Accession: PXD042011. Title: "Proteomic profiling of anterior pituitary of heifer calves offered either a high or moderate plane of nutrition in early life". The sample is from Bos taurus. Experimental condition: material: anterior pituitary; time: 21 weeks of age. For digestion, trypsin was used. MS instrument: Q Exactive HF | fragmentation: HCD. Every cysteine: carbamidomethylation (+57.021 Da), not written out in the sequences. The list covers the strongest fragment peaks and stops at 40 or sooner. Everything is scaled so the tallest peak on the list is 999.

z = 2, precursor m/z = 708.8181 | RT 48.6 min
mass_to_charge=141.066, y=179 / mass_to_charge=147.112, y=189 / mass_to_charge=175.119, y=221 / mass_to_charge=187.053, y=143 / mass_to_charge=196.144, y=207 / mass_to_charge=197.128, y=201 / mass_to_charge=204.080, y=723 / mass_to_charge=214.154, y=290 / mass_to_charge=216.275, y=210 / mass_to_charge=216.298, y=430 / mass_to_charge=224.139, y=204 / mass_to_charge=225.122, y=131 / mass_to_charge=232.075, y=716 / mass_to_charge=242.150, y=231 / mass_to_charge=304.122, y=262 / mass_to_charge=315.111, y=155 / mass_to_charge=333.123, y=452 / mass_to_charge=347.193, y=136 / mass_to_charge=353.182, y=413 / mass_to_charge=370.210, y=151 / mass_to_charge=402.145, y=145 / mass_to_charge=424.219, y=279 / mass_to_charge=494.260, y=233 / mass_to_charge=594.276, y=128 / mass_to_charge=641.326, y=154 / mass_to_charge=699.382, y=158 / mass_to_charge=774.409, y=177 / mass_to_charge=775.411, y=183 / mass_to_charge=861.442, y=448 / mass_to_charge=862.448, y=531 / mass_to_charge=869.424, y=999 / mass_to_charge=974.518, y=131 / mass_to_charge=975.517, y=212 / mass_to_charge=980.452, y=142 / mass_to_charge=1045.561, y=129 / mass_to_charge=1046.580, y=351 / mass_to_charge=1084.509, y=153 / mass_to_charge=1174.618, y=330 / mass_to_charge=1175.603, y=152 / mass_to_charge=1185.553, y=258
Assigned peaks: 869.424 -> y7; 204.080 -> a2; 232.075 -> b2; 333.123 -> b3; 1185.553 -> y10; 494.260 -> y4; 147.112 -> y1; 315.111 -> b3-H2O; 641.326 -> y5; 1084.509 -> y9; 402.145 -> b4-H2O; 980.452 -> y8-NH3; 347.193 -> y3; 594.276 -> internal PMFFA
Peptide call: CATSQPMFFAEK (99%)
Elemental formula: C62H93N15O19S2
Calculated mass: 1415.6214 Da
Precursor mass error: +0.2 ppm
Explained intensity: 42%
Backbone bonds with an ion: 7 of 11
Measured neutral mass: 1415.622 Da
Order not shown by the fragments: C1-A2, S4-Q5, P6-M7, A10-E11
Likely also present: QLQALSSELAQAR (2+), giving 175.119 -> y1; 242.150 -> b2; 370.210 -> b3; 774.409 -> y7; 861.442 -> y8; 1045.561 -> y10